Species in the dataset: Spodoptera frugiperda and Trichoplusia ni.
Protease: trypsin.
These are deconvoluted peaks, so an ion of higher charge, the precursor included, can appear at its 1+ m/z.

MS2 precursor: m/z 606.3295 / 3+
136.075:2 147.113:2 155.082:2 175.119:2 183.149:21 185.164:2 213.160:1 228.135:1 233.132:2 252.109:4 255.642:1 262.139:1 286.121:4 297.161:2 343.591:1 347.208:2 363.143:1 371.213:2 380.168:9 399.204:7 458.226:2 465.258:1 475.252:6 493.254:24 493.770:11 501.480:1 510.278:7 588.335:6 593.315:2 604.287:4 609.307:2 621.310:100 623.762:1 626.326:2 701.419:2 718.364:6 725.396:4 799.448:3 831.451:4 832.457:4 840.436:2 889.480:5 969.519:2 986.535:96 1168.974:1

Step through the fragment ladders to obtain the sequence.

The neutral mass calculated from the precursor m/z 606.3295 and charge 3+ is 1815.967 Da.

Reading from the C-terminal end, the y series starts at water plus a proton (19.018):
y1 147.113: +128.095 = K
y2 262.139: +115.026 = D
y4 475.252: +213.113 = a gap that could be G + R, or N + V
y5 588.335: +113.083 = L/I
y6 701.419: +113.084 = L/I
y7 832.457: +131.038 = M
y8 889.480: +57.023 = G
y9 986.535: +97.055 = P
From the last y ion up to MH+: 830.44 = an open gap

In the b series, reading runs from the N-terminus and begins at a proton (1.007):
b2 252.109: +251.102 = a gap that could be H + N
b? 380.168: +128.059 = a gap that could be Q, or A + G
b? 493.254: +113.086 = L/I
b? 621.310: +128.056 = Q
b? 718.364: +97.054 = P
b? 831.451: +113.087 = L/I

Together the steps give (251.102 Da)(128.059 Da)LQPLPGMLL(213.113 Da)DK, with each open stretch written as its mass. I and L are not distinguished.

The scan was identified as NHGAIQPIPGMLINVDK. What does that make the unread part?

251.102 Da is NH, whose residues add up to 251.102.
128.059 Da is GA, whose residues add up to 128.059.
213.113 Da is NV, whose residues add up to 213.111.
The whole peptide comes to 1815.967 Da, against 1815.967 measured.

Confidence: very strong
Ion assignments: 147.113 is y(1); 155.082 is int(PG); 228.135 is int(IN); 252.109 is b(2); 262.139 is y(2); 286.121 is int(PGM); 363.143 is b(4)-NH3; 380.168 is b(4); 399.204 is int(IPGM); 458.226 is y(4)-NH3; 465.258 is a(5); 475.252 is y(4); 493.254 is b(5); 493.770 is y(9)++; 588.335 is y(5); 593.315 is a(6); 604.287 is b(6)-NH3; 621.310 is b(6); 701.419 is y(6); 718.364 is b(7); 831.451 is b(8); 832.457 is y(7); 889.480 is y(8); 986.535 is y(9)